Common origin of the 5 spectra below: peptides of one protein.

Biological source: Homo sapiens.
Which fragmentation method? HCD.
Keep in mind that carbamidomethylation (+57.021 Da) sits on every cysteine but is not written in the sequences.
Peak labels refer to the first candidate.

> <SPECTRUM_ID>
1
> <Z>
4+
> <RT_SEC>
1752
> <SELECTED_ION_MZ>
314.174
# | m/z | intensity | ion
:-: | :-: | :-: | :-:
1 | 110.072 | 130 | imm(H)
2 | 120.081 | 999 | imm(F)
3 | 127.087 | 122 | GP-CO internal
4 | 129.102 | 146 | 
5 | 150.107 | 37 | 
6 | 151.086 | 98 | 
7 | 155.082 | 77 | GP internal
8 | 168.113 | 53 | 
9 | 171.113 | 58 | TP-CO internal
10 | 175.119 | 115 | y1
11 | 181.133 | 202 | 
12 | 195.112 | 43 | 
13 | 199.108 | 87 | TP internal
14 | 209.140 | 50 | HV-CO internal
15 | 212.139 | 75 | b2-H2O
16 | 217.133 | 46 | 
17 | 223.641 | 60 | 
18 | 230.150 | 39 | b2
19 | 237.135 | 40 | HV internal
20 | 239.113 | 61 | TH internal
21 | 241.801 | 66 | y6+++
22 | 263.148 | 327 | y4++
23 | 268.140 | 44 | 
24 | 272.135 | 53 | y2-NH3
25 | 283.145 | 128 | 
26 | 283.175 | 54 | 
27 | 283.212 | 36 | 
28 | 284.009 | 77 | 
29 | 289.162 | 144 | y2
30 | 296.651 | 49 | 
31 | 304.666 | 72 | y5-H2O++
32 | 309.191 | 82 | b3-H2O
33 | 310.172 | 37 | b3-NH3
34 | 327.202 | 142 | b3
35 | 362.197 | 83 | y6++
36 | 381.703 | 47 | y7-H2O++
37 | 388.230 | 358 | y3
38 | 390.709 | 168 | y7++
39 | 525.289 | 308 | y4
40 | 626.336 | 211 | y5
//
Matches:
* KTPFGPTHVNR, probability 99%

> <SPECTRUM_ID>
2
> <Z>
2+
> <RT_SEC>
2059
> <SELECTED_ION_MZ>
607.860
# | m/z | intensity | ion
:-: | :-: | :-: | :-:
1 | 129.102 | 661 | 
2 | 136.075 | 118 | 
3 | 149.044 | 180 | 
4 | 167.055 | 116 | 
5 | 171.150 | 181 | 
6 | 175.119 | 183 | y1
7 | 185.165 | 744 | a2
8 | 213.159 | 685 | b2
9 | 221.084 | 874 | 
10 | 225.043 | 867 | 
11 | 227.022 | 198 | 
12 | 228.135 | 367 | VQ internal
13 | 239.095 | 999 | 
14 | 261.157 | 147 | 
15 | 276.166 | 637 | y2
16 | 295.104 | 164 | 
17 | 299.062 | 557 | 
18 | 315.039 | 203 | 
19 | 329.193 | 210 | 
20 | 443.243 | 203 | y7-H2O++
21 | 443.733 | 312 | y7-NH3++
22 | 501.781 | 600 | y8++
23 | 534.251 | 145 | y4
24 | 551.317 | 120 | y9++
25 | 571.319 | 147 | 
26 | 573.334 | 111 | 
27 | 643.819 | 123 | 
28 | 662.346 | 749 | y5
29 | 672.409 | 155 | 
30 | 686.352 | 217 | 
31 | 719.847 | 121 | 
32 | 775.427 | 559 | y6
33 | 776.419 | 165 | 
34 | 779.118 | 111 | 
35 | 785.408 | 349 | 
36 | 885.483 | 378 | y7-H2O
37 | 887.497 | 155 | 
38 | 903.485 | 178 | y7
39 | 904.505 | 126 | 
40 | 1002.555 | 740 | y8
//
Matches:
* IVVQIKEETR, probability 99%

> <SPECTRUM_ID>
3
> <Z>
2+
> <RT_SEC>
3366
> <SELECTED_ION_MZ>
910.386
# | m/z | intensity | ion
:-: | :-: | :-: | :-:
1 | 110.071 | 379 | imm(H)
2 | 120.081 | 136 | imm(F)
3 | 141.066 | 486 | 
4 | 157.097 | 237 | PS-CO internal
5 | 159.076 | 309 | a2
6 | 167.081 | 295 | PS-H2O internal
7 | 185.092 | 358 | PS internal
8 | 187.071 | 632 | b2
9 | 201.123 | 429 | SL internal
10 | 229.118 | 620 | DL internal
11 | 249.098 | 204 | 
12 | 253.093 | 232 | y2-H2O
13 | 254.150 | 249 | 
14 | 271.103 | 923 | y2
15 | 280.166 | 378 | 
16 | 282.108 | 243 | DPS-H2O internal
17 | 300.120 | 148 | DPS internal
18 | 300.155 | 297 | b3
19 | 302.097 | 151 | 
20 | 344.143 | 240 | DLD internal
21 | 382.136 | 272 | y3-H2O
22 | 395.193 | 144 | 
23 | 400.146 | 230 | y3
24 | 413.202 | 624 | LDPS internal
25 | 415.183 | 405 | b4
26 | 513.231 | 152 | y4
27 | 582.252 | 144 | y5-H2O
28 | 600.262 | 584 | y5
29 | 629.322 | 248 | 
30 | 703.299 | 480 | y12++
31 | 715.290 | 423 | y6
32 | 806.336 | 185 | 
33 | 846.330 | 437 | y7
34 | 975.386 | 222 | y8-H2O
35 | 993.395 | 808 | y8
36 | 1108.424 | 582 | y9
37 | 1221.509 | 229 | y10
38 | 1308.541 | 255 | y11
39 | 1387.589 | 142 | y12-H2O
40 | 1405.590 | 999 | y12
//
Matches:
* ADLDPSLDFMDSLEHD, probability 99%

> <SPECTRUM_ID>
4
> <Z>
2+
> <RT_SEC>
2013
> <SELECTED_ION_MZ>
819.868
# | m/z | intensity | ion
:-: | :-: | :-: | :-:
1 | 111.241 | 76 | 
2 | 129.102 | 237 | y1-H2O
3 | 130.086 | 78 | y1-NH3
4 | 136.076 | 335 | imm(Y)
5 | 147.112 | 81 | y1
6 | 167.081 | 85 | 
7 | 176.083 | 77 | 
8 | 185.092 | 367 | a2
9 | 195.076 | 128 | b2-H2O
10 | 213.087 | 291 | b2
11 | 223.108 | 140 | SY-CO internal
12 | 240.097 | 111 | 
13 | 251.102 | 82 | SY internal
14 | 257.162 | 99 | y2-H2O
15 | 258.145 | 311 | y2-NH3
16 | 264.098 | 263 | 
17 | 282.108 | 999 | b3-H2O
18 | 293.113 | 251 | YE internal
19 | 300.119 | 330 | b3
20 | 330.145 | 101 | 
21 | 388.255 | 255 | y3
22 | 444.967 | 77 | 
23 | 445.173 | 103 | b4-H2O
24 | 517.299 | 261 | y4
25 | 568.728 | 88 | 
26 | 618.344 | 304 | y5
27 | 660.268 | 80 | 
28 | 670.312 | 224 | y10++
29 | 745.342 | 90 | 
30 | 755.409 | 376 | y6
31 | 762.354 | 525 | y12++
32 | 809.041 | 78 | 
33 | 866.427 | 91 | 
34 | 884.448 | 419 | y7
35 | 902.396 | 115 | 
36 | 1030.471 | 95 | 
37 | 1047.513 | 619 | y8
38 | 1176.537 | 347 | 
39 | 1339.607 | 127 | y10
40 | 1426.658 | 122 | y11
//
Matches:
* DPSYEYEHTELQK, probability 99%

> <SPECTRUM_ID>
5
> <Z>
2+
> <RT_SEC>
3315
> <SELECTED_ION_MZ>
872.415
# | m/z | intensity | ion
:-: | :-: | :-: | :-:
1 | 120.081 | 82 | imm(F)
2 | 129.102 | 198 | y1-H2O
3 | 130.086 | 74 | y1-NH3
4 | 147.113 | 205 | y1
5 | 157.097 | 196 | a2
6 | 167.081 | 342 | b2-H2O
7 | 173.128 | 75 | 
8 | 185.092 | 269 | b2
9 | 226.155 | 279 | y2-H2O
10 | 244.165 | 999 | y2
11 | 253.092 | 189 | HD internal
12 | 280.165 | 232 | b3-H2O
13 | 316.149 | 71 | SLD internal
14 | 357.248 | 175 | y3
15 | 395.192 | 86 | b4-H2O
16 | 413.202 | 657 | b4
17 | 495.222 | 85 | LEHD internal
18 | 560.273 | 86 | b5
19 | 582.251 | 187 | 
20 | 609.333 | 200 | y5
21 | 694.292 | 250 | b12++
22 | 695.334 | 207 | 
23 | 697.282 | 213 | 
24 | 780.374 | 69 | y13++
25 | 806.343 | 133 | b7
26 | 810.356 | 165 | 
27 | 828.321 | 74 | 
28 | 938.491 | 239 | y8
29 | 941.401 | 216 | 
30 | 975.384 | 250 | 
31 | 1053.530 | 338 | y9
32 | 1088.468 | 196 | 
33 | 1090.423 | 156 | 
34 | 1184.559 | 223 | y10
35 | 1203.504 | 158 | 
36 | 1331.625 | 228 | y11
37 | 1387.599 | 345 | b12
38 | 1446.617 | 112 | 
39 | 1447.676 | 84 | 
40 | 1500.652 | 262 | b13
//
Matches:
* PSLDFMDSLEHDIPK, probability 99%

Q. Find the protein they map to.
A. Radial spoke head protein 9 homolog (RSPH9, Q9H1X1).

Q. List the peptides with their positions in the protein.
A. DPSYEYEHTELQK (106-118), IVVQIKEETR (130-139), KTPFGPTHVNR (161-171), ADLDPSLDFMDSLEHD (205-220), PSLDFMDSLEHDIPK (209-223).

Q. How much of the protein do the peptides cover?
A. 53/276 residues (19%).